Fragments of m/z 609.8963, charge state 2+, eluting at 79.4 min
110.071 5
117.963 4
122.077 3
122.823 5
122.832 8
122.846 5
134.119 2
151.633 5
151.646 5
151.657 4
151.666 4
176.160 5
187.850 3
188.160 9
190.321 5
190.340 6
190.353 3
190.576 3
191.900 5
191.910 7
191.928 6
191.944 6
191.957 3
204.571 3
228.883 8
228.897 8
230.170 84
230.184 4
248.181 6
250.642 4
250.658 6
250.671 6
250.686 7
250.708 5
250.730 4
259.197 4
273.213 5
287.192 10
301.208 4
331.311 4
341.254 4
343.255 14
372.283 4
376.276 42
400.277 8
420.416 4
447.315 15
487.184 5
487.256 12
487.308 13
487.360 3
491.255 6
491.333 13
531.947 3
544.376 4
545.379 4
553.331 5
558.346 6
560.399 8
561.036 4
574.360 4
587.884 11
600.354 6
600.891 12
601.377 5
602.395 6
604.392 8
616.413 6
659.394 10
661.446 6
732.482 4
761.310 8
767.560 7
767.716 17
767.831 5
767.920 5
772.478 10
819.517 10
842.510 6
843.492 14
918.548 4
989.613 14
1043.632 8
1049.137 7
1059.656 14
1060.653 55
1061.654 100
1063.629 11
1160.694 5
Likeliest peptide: (tmt)-GLSATLAK(tmt) [high]
Modified residues: a TMT 6/10/11-plex tag on the N-terminus and a TMT 6/10/11-plex tag on K8
Monoisotopic mass: 1217.7749 Da
Share of listed intensity explained: 30%
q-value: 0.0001
Stretches of unproven order: none
What each peak is:
m/z 230.170: intact tag
m/z 376.276: y1
m/z 447.315: y2
m/z 487.308: b3
m/z 600.891: prec-H2O++
m/z 287.192: b1
m/z 819.517: y6
m/z 772.478: b6
m/z 659.394: b5
m/z 400.277: b2
m/z 560.399: y3
m/z 661.446: y4
m/z 558.346: b4
m/z 601.377: prec-NH3++
m/z 372.283: a2
m/z 732.482: y5
m/z 259.197: a1

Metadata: The sample was sourced from Lacticaseibacillus rhamnosus. Recorded for this sample: strain: BS-Pro-8 (KCTC 15876BP); material: bacterial vesicles (extracellular vesicles and cell-derived vesicles, pooled); method: TMT 6-plex, nano-LC C18, Orbitrap Exploris 480; tmt channels: extracellular vesicles and cell-derived vesicles. Protein cleavage by trypsin. Fragmentation type: HCD.